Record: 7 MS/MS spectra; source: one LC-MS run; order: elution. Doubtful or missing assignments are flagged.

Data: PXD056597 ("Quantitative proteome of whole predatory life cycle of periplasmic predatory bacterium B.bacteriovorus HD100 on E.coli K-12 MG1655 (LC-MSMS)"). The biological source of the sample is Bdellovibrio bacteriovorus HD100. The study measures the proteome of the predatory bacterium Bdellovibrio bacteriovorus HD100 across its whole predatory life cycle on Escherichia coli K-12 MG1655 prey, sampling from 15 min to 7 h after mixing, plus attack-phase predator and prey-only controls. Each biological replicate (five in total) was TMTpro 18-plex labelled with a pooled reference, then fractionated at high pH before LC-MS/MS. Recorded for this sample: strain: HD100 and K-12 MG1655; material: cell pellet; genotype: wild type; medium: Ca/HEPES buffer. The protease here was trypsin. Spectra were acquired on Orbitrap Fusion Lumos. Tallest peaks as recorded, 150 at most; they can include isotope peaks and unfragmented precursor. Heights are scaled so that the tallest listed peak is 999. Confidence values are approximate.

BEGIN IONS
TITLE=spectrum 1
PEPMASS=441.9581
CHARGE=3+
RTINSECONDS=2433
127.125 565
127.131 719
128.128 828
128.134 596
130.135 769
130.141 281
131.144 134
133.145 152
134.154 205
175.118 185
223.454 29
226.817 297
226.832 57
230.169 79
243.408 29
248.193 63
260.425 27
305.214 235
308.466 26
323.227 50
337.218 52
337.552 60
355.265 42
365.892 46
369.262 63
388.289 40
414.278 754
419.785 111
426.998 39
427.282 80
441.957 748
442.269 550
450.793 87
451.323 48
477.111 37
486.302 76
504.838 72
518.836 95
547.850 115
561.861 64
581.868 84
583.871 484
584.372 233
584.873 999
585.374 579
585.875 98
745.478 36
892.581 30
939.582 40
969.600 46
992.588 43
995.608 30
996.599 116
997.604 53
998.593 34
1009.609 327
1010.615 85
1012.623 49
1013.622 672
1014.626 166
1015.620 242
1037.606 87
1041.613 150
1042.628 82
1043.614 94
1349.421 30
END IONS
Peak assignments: -
Assignment: no peptide assigned

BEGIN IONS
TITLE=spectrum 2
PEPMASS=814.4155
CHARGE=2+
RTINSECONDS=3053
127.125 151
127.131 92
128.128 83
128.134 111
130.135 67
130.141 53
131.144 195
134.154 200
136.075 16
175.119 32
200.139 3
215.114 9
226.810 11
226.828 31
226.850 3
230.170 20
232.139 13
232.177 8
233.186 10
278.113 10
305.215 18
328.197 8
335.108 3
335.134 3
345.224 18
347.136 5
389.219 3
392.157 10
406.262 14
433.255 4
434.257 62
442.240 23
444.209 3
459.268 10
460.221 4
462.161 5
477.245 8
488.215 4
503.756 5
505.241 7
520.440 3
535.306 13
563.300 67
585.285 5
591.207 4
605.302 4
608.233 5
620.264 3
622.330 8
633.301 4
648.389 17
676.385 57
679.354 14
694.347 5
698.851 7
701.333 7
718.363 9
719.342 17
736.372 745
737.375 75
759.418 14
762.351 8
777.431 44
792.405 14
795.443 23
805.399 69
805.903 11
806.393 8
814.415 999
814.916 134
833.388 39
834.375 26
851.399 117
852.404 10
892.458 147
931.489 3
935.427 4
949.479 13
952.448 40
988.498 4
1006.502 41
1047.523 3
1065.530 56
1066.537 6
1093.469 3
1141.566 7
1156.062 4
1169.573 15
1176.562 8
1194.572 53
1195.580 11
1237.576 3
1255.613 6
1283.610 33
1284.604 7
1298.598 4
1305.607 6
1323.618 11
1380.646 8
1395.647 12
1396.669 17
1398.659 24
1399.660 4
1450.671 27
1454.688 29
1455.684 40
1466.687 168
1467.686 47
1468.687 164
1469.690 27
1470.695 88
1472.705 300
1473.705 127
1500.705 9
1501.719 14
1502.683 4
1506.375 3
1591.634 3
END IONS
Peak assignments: -
Assignment: unknown

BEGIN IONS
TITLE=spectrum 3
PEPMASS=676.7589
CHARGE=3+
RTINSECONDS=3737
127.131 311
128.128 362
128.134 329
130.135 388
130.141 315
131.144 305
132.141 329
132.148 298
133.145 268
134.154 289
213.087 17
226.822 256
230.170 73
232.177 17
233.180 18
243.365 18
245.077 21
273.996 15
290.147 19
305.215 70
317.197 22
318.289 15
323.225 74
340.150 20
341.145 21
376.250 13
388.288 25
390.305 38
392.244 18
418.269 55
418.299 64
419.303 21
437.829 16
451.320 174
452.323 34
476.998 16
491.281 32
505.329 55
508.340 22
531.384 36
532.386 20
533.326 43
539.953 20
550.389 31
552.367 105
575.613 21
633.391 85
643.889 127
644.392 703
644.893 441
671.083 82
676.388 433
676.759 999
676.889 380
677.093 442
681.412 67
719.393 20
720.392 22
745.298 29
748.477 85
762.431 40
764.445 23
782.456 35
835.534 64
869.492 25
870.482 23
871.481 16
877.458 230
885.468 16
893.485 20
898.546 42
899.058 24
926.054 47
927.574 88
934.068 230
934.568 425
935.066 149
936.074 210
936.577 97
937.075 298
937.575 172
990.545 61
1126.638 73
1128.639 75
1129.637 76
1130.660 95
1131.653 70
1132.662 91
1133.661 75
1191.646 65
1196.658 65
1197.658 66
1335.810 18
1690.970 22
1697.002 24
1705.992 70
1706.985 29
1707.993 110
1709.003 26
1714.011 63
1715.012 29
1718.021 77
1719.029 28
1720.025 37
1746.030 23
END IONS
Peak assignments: 290.147 -> y2+ +DR; 835.534 -> y4+ +K(tmtpro)L; 418.269 -> y4++; 748.477 -> y7++ +K(tmtpro)LD; 418.299 -> b1+ +(tmtpro)-L; 533.326 -> b2+ +D; 927.574 -> b8++; 390.305 -> a1+; 505.329 -> a2+; 671.083 -> parent-NH3+++; 676.759 -> parent+++; 305.215 -> cleaved tag; 127.131 -> reporter; 128.128 -> reporter; 128.134 -> reporter; 130.135 -> reporter; 130.141 -> reporter; 131.144 -> reporter; 132.141 -> reporter; 132.148 -> reporter; 133.145 -> reporter; 134.154 -> reporter; 419.303 -> b1+ 13C; 677.093 -> parent+++ 13C
Assignment: (tmtpro)-LDK(tmtpro)LDK(tmtpro)LDR
Conf.: low, 60%
Probably co-isolated: (tmtpro)-SIQEDLEQTETK(tmtpro) (3+), giving 451.320 -> y1+; 552.367 -> y2+; 633.391 -> b3+; 681.412 -> y3+; 762.431 -> b4+; 782.456 -> y4+; 877.458 -> b5+; 990.545 -> b6+

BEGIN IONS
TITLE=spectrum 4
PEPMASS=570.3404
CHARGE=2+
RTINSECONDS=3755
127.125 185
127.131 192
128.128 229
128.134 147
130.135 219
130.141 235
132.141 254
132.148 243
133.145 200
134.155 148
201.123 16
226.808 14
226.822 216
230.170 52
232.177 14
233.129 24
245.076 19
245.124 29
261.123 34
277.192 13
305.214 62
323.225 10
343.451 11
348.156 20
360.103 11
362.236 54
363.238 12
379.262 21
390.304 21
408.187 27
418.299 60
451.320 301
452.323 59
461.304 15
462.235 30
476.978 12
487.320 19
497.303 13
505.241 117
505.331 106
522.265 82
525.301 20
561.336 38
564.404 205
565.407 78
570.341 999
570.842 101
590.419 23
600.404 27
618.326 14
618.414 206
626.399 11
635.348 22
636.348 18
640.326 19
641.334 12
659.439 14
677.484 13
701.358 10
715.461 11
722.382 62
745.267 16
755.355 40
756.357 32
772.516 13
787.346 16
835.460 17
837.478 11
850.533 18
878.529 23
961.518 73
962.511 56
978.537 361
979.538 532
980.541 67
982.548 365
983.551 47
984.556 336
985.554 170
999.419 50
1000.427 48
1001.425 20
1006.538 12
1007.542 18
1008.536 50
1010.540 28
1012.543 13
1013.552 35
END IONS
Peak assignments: 522.265 -> y4+; 635.348 -> y5+ +L; 722.382 -> y6+ +S; 418.299 -> b1+ +(tmtpro)-L; 505.331 -> b2+ +S; 618.414 -> b3+ +L; 715.461 -> b4+ +P; 878.529 -> b5+ +Y; 245.124 -> y2-NH3+; 408.187 -> y3-NH3+; 505.241 -> y4-NH3+; 618.326 -> y5-NH3+; 487.320 -> b2-H2O+; 600.404 -> b3-H2O+; 390.304 -> a1+; 590.419 -> a3+; 850.533 -> a5+; 561.336 -> parent-H2O++; 570.341 -> parent++; 348.156 -> internal-PYS; 305.214 -> cleaved tag; 127.125 -> reporter; 127.131 -> reporter; 128.128 -> reporter; 128.134 -> reporter; 130.135 -> reporter; 130.141 -> reporter; 132.141 -> reporter; 132.148 -> reporter; 133.145 -> reporter; 134.155 -> reporter; 570.842 -> parent++ 13C; 636.348 -> y5+ 13C
Assignment: (tmtpro)-LSLPYSR
Conf.: moderate, 75%

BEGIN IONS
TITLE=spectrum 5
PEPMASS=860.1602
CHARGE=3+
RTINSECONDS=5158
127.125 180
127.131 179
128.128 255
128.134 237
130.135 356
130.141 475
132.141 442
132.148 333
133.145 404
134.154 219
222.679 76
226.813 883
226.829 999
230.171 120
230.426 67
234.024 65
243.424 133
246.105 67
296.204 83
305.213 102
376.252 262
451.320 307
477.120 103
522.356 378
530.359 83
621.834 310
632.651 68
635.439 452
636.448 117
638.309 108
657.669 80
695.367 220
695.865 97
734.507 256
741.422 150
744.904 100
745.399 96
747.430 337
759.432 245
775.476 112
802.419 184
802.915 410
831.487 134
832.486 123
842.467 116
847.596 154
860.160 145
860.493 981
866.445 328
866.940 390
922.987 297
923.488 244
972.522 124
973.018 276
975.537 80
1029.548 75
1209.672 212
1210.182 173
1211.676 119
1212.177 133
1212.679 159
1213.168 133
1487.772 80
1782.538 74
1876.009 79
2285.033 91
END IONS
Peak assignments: -
Assignment: unidentified

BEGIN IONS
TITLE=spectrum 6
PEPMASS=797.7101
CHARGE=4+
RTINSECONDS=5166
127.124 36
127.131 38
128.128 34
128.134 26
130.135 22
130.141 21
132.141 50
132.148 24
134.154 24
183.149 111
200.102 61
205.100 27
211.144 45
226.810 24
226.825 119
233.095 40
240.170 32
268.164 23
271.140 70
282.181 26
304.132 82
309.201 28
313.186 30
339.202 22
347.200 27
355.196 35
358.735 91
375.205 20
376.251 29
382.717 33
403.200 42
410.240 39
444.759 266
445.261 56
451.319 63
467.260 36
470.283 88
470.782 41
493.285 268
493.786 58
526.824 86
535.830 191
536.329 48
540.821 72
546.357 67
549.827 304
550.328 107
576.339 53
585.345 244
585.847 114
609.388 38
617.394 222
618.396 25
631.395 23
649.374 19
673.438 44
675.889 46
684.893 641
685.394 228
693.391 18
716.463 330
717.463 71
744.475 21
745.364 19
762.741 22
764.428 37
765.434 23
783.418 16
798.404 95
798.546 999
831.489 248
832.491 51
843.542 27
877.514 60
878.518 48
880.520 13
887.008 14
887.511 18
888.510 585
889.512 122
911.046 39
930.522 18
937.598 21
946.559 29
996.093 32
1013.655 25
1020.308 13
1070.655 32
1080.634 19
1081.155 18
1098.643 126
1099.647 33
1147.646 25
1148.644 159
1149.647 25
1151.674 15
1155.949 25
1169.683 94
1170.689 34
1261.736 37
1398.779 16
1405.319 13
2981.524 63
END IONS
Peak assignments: -
Assignment: no peptide assigned

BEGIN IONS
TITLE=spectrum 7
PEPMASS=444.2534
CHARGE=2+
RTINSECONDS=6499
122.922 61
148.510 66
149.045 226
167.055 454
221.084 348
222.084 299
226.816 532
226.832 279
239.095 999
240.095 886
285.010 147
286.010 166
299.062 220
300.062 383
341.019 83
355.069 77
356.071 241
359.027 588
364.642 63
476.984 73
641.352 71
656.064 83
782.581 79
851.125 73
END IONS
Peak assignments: -
Assignment: unknown